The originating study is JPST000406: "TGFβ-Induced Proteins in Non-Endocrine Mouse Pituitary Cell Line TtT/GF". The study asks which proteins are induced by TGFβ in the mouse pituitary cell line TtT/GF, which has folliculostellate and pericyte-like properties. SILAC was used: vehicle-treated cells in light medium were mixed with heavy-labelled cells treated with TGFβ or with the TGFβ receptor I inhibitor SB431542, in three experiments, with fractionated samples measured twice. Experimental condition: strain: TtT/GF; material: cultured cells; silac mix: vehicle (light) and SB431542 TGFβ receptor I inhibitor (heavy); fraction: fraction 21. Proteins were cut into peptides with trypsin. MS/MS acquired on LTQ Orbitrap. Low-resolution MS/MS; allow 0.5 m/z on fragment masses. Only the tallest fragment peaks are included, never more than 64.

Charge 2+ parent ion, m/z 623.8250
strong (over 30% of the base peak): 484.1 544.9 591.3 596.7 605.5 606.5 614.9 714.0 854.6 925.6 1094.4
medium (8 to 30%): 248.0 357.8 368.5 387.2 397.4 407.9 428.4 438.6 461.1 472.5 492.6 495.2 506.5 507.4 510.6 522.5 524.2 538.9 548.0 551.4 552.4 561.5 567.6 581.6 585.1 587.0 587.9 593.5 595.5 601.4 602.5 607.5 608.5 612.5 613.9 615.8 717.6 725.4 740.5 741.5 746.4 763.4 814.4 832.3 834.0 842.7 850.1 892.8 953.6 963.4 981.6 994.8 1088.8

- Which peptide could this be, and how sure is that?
  ASYAEQLSMLK[Label:13C(6)] 99%

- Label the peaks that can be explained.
  397.4 = y3 | 484.1 = y4 | 725.4 = y6 | 854.6 = y7 | 925.6 = y8 | 544.9 = y9++ | 763.4 = b7 | 981.6 = b9 | 1094.4 = b10 | 746.4 = b7-NH3 | 832.3 = b8-H2O | 963.4 = b9-H2O | 614.9 = prec-H2O++